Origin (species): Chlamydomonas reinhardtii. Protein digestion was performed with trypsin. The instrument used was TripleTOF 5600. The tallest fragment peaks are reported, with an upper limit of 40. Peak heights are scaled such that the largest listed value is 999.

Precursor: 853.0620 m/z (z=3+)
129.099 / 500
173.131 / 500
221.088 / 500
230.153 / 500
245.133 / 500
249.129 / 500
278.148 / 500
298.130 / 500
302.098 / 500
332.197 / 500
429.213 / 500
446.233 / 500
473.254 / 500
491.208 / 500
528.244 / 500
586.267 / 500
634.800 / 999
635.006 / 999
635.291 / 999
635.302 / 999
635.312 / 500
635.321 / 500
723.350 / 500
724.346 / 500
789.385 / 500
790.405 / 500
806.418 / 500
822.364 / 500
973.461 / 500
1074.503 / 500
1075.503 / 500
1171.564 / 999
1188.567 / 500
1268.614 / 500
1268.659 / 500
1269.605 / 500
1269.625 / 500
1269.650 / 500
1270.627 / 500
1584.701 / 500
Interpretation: DGEYATFLGYATPPTSYGGYGGNAK (probable, 90%)
Molecular formula: C116H161N27O39; Theoretical neutral mass: 2556.1445 Da; Precursor error: +7.7 ppm; Protein match: PsbP C-terminal domain-containing protein (CHLRE_03g198850v5, A8IXV0); Measured neutral mass: 2556.164 Da; Residues whose order the peaks leave open: D1-E3, Y4-T12, S16-Y17, G18-Y20, N23-K25
Peak assignments: 302.098 is b3 | 332.197 is y3 | 429.213 is y5-17 | 446.233 is y5 | 586.267 is y12^2+ | 634.800 is y13^2+ | 635.302 is y13^2+ isotope | 723.350 is y8 | 822.364 is y17-17^2+ | 1074.503 is y11 | 1075.503 is y11 isotope | 1268.614 is y13 | 1269.625 is y13 isotope | 1270.627 is y13 2nd isotope | 1584.701 is b15